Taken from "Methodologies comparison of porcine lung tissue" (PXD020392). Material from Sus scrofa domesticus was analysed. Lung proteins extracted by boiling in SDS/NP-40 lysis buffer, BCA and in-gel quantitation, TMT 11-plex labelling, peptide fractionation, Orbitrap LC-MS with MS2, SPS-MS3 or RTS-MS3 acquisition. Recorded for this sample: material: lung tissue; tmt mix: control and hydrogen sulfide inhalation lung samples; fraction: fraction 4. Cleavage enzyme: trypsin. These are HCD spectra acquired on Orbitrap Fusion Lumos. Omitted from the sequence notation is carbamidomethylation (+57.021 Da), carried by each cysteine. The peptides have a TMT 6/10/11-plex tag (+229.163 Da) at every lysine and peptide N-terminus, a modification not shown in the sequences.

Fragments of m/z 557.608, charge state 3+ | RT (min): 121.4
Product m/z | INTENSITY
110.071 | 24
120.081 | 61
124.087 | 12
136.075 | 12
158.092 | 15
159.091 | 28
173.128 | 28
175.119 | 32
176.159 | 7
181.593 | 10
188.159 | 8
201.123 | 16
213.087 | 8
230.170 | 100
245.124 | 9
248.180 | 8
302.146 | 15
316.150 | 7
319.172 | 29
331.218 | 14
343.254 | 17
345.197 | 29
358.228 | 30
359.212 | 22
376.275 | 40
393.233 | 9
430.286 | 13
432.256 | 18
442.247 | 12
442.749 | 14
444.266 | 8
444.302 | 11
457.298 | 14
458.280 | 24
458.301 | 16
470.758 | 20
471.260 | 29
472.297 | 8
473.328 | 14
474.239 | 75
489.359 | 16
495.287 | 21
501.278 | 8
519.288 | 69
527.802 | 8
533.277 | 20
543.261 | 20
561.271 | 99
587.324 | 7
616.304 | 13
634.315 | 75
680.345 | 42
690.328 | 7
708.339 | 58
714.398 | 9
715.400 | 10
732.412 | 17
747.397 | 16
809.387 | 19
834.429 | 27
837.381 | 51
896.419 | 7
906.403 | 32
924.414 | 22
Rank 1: EDSFESLDSLGSR
Confidence in the match: 99%
Modifications: only the fixed ones
Calculated mass: 1669.7998 Da
Share of listed intensity explained: 67%
Neutral mass: 1669.802 Da
Interpreted peaks: 120.081 (imm. F), 158.092 (y1-NH3), 173.128 (int(SL-CO)), 175.119 (y1), 201.123 (int(SL)), 230.170 (intact tag), 245.124 (y2-NH3), 302.146 (y3-NH3), 316.150 (int(SLD)), 319.172 (y3), 331.218 (a1), 359.212 (b1), 432.256 (y4), 474.239 (b2), 501.278 (y5-H2O), 519.288 (y5), 533.277 (a3), 543.261 (b3-H2O), 561.271 (b3), 616.304 (y6-H2O), 634.315 (y6), 680.345 (a4), 690.328 (b4-H2O), 708.339 (b4), 747.397 (y7), 809.387 (a5), 834.429 (y8), 837.381 (b5), 896.419 (a6), 906.403 (b6-H2O), 924.414 (b6)